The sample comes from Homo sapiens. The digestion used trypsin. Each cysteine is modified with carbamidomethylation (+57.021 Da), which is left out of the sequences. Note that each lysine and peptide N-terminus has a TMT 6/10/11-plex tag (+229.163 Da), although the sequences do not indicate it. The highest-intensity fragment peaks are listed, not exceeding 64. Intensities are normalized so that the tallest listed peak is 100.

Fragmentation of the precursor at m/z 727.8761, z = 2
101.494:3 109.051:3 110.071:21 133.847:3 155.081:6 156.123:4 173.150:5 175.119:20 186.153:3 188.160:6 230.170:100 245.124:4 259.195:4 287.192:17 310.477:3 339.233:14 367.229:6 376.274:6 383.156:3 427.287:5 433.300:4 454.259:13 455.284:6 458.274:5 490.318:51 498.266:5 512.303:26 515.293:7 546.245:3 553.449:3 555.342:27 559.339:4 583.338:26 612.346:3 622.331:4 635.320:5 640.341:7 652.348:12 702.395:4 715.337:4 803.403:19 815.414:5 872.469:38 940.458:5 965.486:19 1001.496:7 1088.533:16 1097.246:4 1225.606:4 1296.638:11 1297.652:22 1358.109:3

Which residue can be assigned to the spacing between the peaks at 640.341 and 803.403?
They sit 163.062 apart, and that matches tyrosine (Y) (residue mass 163.063).

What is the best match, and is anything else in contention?
#1 HSWYHGPVSR	99%

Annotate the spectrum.
110.07 (imm H) | 175.12 (y1) | 230.17 (tag ion) | 245.12 (y2-NH3) | 339.23 (a1) | 367.23 (b1) | 454.26 (b2) | 458.27 (y4) | 498.27 (y5-NH3) | 515.29 (y5) | 612.35 (a3) | 622.33 (b3-H2O) | 635.32 (y6-NH3) | 640.34 (b3) | 652.35 (y6) | 803.40 (b4) | 815.41 (y7) | 940.46 (b5) | 1001.50 (y8) | 1088.53 (y9)

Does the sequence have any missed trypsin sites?
The peptide contains none.

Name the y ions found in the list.
y1, y4, y5, y6, y7, y8 and y9.